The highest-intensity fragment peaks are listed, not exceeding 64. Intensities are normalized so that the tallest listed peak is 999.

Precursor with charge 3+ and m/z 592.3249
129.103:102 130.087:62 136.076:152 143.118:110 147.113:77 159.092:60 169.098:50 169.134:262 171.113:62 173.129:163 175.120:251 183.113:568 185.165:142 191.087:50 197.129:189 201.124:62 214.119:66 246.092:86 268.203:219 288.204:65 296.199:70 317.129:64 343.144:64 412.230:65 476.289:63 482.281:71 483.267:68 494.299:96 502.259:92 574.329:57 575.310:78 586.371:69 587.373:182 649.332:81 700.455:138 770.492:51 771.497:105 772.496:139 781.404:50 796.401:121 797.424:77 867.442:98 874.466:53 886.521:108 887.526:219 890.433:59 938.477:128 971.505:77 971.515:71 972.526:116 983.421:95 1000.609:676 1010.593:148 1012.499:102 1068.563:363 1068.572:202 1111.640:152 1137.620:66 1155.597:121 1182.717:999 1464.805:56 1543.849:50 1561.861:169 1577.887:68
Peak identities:
y10 1068.563
y1 175.120
y15 1561.861
y11 1155.597
y9 971.505
y4 482.281
b2 214.119
y14 1464.805
y8 874.466
y15-H2O 1543.849
Candidate sequences:
  VNPPVLSPPTGFSHAVR [90%]
Calculated monoisotopic mass: 1773.9526 Da
Backbone bonds with an ion: 8 of 16
Protein: Enamine/imine deaminase (yabJ3, A0ABY3Z282)
Residues: 13-29
Measured neutral mass: 1773.953 Da
Stretches of unproven order: V1-N2, P4-L6, T10-S13, H14-V16

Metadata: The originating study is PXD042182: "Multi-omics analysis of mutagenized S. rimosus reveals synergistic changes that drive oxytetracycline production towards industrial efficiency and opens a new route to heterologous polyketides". Source organism: Streptomyces rimosus subsp. rimosus. The peptides result from digestion with trypsin. Run on Q Exactive HF. Where isotope peaks gave a fragment's charge, it was converted to its singly charged m/z.